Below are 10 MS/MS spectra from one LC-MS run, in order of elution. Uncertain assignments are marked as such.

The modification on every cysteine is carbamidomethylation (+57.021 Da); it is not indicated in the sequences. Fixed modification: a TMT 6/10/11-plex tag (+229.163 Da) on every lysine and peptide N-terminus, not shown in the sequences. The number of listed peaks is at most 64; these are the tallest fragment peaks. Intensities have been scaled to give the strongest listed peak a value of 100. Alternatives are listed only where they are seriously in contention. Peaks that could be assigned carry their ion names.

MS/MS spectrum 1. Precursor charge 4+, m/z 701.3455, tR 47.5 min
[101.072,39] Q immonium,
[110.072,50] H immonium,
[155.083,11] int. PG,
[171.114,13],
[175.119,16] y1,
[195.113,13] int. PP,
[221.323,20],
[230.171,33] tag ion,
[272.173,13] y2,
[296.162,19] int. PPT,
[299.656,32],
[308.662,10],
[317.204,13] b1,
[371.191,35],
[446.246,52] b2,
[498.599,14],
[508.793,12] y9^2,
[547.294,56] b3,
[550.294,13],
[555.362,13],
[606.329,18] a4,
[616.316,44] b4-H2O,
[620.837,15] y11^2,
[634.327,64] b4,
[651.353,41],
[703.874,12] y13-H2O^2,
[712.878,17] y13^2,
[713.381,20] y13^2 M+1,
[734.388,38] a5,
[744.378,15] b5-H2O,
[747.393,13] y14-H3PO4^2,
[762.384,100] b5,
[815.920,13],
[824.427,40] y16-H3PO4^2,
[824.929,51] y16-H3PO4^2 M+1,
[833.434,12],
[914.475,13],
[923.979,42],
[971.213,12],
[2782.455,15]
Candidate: SETSQPPTPGS(ph)PSHSPLHSGPRPR
Confidence in the match: 60%
Close rivals: SETSQPPTPGSPS(ph)HSPLHSGPRPR (20%); SETSQPPTPGSPSHS(ph)PLHSGPRPR (10%); SETSQPPT(ph)PGSPSHSPLHSGPRPR (5%)
Positional isomers that this scan does not fully resolve.
Protein's organism: Mus musculus

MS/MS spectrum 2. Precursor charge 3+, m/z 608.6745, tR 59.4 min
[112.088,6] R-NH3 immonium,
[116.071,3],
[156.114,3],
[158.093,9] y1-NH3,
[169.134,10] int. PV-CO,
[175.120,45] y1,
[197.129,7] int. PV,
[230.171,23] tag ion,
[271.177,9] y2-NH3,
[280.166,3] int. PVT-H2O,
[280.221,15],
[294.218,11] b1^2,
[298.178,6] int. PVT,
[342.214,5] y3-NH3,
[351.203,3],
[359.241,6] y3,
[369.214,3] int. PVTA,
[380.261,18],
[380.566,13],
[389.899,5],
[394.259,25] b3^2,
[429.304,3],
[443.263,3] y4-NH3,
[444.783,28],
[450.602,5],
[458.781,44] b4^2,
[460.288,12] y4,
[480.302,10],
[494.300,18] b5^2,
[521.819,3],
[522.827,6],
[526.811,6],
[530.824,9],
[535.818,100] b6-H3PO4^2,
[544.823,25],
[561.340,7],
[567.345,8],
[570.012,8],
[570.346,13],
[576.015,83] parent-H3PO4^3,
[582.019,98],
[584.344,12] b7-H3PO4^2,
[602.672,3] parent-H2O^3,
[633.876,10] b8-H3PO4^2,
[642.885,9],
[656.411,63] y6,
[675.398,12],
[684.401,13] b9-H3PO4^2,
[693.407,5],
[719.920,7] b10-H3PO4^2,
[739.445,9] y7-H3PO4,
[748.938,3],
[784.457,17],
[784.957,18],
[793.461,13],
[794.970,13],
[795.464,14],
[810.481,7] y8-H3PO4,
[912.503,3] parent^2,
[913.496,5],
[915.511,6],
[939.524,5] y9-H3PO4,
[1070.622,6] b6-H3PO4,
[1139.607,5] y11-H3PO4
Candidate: KAEEAT(ph)PVTALR
Confidence in the match: 99%
Close rivals: none found
Mass error: +3.1 ppm | Bonds covered: 8 of 11

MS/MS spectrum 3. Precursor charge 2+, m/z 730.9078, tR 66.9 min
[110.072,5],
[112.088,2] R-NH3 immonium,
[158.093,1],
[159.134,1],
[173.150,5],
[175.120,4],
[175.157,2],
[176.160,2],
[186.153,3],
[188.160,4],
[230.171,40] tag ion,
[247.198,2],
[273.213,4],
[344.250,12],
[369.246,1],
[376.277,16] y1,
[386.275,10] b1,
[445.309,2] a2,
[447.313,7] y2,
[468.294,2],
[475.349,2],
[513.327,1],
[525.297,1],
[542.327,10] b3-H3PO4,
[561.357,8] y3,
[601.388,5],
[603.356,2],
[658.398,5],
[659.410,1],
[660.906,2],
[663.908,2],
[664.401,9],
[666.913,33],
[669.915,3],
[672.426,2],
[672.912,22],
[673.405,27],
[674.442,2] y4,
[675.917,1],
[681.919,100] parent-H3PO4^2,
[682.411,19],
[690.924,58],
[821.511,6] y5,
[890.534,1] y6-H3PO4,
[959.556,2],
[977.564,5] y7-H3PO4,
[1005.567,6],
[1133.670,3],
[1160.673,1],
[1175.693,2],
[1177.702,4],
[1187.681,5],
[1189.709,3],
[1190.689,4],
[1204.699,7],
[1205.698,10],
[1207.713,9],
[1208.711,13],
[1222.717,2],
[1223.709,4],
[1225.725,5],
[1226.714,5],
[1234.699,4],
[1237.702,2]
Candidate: RSS(ph)FLNAK
Confidence in the match: 85%
Close rivals: RS(ph)SFLNAK (10%)
Positional isomers that this scan does not fully resolve.
Mass error: +3.9 ppm | Bonds covered: 6 of 7 | Protein's organism: Mus musculus

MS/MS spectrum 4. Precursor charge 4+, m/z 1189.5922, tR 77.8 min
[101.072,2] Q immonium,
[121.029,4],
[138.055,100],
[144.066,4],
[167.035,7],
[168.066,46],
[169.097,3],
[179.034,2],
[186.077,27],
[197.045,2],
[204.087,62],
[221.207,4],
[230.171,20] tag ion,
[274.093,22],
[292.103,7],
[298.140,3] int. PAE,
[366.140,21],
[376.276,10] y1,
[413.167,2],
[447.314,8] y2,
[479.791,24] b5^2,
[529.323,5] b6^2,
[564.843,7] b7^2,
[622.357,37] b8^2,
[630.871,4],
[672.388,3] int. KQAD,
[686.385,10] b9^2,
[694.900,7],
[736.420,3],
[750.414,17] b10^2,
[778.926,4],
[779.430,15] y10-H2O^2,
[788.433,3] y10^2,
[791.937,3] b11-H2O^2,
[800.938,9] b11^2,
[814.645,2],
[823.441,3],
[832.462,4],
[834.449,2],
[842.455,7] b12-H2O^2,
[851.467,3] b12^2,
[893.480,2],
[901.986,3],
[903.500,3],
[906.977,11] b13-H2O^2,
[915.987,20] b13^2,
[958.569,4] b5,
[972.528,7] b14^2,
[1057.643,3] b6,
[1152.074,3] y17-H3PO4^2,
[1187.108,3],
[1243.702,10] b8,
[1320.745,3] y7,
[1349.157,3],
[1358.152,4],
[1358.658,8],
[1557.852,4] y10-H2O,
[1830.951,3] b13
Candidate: GKQADVADQQTTELPAENGETENQS(ph)PASEEEKEAK
Confidence in the match: 45%
Close rivals: GKQADVADQQTTELPAENGETENQSPAS(ph)EEEKEAK (35%); GKQADVADQQTTELPAENGET(ph)ENQSPASEEEKEAK (5%)
Positional isomers that this scan does not fully resolve.
Protein's organism: Mus musculus

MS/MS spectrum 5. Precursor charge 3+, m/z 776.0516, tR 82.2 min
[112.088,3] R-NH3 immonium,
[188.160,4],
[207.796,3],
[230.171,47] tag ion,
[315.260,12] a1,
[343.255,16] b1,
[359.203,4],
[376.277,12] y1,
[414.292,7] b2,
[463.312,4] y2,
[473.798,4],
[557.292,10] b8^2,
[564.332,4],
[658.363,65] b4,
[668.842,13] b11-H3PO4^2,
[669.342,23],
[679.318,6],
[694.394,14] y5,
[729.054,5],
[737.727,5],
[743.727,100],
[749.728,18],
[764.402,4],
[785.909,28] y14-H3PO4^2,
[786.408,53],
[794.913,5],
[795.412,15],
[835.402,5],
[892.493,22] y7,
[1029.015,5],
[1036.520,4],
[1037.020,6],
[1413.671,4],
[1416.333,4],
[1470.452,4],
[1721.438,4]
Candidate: IAEDPSRDGPS(ph)PTSGSSK
Confidence in the match: 90%
Close rivals: none found
Mass error: +3.2 ppm | Bonds covered: 8 of 17 | Protein's organism: Mus musculus

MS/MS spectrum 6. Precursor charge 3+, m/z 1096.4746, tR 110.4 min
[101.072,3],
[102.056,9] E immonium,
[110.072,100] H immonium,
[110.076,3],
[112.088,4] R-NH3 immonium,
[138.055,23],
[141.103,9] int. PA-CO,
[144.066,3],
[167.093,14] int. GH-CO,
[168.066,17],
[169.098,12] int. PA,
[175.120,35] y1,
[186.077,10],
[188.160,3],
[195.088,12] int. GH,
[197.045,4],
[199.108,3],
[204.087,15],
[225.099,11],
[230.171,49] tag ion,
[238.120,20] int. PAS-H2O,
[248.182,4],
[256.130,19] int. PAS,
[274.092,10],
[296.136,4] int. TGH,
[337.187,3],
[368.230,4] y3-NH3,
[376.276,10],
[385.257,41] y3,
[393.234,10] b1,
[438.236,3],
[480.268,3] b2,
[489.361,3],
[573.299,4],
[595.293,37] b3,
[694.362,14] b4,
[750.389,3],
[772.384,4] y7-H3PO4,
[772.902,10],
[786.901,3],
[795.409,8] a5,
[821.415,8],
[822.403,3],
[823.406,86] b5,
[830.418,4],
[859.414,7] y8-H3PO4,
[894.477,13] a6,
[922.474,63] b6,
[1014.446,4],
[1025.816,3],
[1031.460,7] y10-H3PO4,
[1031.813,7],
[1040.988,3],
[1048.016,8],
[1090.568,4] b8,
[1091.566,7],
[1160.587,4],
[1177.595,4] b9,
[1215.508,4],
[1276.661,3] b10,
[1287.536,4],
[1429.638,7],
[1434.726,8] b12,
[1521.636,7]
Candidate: YSDVEVPASVTGHS(ph)FASDGDSGTCS(ph)PLR
Confidence in the match: 45%
Close rivals: YSDVEVPASVTGHSFAS(ph)DGDSGTCS(ph)PLR (35%); YSDVEVPASVTGHS(ph)FASDGDSGT(ph)CSPLR (5%)
Positional isomers that this scan does not fully resolve.
Protein's organism: Mus musculus

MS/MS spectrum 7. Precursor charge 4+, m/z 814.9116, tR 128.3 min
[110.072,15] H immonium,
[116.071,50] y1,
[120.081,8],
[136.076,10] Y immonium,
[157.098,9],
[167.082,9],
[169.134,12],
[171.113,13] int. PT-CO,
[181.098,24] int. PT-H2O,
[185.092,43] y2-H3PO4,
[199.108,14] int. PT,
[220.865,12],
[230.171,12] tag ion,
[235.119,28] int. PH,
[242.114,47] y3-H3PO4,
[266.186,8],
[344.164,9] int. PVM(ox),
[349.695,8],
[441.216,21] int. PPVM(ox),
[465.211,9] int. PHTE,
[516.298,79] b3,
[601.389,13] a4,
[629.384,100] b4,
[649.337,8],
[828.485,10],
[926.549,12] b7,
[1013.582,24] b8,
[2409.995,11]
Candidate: GTQLPTVSPSPPVM(ox)IPTVPHTEYIEGS(ph)P
Confidence in the match: 70%
Close rivals: GTQLPTVSPS(ph)PPVM(ox)IPTVPHTEYIEGSP (15%)
Positional isomers that this scan does not fully resolve.
Protein's organism: Mus musculus

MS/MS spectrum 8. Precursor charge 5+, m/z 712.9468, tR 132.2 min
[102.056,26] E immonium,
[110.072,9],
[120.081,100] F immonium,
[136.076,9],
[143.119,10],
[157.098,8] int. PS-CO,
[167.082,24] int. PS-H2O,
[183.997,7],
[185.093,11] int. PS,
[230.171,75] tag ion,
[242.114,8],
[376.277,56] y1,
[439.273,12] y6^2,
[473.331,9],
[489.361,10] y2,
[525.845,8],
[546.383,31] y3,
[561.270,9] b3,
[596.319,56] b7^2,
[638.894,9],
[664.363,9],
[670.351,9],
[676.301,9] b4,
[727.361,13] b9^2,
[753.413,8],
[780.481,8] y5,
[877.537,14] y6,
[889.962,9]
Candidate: SEDDSAKFDSNEEDTAS(ph)VFAPSFGLK
Confidence in the match: 35%
Close rivals: SEDDSAKFDS(ph)NEEDTASVFAPSFGLK (25%); SEDDSAKFDSNEEDT(ph)ASVFAPSFGLK (25%)
Positional isomers that this scan does not fully resolve.
Protein's organism: Mus musculus

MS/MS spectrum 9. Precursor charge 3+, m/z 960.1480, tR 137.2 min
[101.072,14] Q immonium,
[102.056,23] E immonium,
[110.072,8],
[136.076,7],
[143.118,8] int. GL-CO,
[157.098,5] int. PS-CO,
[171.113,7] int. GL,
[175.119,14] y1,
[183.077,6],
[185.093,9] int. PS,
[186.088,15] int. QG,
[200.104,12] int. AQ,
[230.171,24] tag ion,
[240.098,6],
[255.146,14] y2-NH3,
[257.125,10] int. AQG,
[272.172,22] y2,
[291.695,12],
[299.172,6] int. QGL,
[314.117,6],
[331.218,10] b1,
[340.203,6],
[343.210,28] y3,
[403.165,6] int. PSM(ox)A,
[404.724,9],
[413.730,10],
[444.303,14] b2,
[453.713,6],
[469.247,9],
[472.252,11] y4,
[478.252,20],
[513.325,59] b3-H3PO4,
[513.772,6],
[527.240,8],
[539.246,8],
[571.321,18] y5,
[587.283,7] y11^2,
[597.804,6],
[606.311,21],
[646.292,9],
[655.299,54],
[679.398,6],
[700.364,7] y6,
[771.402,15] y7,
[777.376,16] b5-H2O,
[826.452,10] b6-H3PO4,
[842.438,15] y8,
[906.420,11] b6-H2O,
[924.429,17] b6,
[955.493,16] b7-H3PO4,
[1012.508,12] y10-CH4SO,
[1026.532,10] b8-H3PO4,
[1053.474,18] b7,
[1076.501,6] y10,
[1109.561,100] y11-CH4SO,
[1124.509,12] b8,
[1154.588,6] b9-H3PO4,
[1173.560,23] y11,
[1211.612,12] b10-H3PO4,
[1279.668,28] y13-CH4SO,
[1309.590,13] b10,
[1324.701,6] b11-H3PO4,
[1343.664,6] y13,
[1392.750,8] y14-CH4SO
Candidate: TLS(ph)PSEEAQGLLGLPSM(ox)AAEVEAPR
Confidence in the match: 99%
Close rivals: none found
Mass error: +6.5 ppm | Bonds covered: 17 of 24 | Protein's organism: Mus musculus

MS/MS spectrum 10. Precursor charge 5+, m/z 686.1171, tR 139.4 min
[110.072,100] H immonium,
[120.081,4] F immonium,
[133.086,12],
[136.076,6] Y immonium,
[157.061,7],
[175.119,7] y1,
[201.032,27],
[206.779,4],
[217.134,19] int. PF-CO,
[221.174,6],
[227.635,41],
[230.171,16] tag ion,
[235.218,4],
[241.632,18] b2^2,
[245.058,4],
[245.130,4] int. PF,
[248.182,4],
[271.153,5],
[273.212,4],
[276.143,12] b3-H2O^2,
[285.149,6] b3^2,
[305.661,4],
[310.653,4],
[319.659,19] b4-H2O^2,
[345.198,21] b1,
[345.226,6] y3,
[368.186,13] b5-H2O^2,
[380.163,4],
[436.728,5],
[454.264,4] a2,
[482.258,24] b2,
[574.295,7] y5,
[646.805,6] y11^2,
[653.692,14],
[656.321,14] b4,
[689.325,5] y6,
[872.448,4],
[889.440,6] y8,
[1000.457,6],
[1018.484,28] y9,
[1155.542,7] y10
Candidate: DHSSPFYS(ph)PSHNGLLADHHESLDNDVAR
Confidence in the match: 35%
Close rivals: DHSS(ph)PFYSPSHNGLLADHHESLDNDVAR (25%); DHSSPFY(ph)SPSHNGLLADHHESLDNDVAR (20%); DHSSPFYSPS(ph)HNGLLADHHESLDNDVAR (5%)
Positional isomers that this scan does not fully resolve.
Protein's organism: Mus musculus

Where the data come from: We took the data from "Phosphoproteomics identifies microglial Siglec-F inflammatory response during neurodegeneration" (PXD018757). The sample derives from Mus musculus. Urea lysis, trypsin digestion, TMT 6/10-plex labelling, pTyr IP plus IMAC, pSer/pThr motif IP, high-pH fractionation, Fe-NTA; nanoLC-MS/MS on Q Exactive Plus/HF-X Orbitrap, HCD. Digestion enzyme: trypsin. MS/MS fragmentation: HCD.